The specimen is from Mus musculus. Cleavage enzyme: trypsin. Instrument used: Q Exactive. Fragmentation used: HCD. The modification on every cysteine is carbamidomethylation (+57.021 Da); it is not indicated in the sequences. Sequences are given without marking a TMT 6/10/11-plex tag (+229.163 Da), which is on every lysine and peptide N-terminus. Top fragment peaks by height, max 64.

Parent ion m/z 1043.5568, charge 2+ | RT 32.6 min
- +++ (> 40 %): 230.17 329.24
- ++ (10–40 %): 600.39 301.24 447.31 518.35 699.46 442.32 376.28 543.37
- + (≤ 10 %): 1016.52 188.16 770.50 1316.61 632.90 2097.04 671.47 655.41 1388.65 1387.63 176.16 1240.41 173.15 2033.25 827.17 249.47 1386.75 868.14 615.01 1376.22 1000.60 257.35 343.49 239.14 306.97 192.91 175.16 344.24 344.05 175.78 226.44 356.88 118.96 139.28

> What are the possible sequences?
1) VLTGVAGEDAECHAAK | 0.99

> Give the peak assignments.
376.28 (y1+ +K), 447.31 (y2+ +A), 518.35 (y3+ +A), 655.41 (y4+ +H), 1316.61 (y10+), 329.24 (b1+ +V), 442.32 (b2+ +L), 543.37 (b3+ +T), 600.39 (b4+ +G), 699.46 (b5+ +V), 770.50 (b6+ +A), 301.24 (a1+), 671.47 (a5+), 230.17 (intact tag)

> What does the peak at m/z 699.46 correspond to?
Ion: b5+. m/z: 699.46. Corresponds to the first 5 residues (VLTGV), charge 1+.

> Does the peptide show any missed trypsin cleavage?
No missed sites.

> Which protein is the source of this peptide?
Importin-7 (Ipo7, Q9EPL8), residues 725 to 740.